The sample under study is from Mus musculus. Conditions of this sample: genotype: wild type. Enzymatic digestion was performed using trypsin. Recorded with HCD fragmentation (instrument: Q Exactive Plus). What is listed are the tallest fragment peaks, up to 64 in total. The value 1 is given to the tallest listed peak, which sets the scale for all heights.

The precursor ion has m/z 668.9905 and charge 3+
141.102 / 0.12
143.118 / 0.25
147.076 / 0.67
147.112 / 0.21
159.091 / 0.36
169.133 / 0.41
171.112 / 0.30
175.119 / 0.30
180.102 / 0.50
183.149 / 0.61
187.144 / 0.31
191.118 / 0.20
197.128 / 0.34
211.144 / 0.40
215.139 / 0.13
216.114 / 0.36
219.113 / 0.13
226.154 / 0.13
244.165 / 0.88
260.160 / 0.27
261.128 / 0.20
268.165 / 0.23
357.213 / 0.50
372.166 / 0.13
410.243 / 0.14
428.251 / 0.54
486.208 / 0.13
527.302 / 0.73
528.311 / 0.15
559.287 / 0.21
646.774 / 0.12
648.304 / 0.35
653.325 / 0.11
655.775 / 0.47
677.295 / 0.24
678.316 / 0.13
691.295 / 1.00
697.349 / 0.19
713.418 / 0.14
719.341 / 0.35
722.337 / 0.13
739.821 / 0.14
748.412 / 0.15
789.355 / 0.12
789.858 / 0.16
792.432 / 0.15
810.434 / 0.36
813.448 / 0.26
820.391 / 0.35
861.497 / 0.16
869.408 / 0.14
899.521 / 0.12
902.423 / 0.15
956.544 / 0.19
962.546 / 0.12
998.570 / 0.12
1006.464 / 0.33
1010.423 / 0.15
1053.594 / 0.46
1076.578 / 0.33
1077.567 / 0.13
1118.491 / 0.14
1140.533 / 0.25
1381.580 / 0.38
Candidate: [+57.0215]-WQNVHFHC[+57.0215]SGAPVAPLQ - 75%
Neutral mass: 2003.950 Da
Peak identities: {"147.076": "y1 +Q", "260.160": "y2 +L", "357.213": "y3 +P", "428.251": "y4 +A", "372.166": "b2 +[+57.0215]-WQ", "486.208": "b3 +N", "722.337": "b5 +VH", "869.408": "b6 +F", "1006.464": "b7 +H", "655.775": "b10++ +C[+57.0215]SG", "1381.580": "b11 +A", "691.295": "b11++", "739.821": "b12++ +P", "789.355": "b13++ +V", "646.774": "b10-H2O++", "216.114": "a1", "268.165": "internal APV", "159.091": "imm. W", "789.858": "b13++ isotope"}